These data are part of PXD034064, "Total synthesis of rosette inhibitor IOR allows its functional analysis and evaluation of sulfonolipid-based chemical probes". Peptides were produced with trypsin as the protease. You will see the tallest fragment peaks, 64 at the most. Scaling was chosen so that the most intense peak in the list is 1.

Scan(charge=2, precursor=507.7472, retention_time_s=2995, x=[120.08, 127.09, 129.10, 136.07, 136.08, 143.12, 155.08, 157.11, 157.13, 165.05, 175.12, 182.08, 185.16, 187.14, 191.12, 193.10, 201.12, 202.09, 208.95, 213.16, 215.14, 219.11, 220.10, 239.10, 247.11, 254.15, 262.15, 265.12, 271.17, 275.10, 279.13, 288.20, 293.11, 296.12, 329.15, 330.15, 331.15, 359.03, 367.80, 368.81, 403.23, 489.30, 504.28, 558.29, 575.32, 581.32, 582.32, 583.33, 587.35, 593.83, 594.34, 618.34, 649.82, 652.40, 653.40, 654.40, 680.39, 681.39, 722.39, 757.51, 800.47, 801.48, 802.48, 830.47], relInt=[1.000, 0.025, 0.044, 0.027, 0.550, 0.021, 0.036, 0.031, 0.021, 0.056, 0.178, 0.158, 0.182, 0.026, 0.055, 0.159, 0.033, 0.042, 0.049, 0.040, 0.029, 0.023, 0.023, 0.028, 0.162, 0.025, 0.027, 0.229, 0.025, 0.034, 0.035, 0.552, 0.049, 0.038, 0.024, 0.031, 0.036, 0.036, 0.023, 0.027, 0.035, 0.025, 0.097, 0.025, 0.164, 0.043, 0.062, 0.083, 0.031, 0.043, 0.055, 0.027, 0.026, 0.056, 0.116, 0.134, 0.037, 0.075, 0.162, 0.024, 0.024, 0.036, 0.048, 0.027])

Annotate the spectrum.
120.08 → imm F
136.08 → imm Y
157.11 → y1-H2O+
175.12 → y1+
191.12 → internal-FA-CO
219.11 → internal-FA
265.12 → a2+
271.17 → y2-NH3+
275.10 → b2-H2O+
288.20 → y2+
293.11 → b2+
403.23 → y3+
504.28 → y4+
558.29 → y5-NH3+
575.32 → y5+
722.39 → y6+

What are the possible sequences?
EYFATDIR
Confidence: 0.99
Lower-ranked matches: n/a

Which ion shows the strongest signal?
What appears at m/z 120.08 is imm F, namely the immonium ion of phenylalanine.

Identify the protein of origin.
RNA helicase (PTSG_00568, F2TWU9, Salpingoeca rosetta), residues 518 to 525.

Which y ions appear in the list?
y1, y2, y3, y4, y5 and y6.

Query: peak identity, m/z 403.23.
Peak m/z 403.23 -> y3+: the last 3 residues (DIR), charge 1+.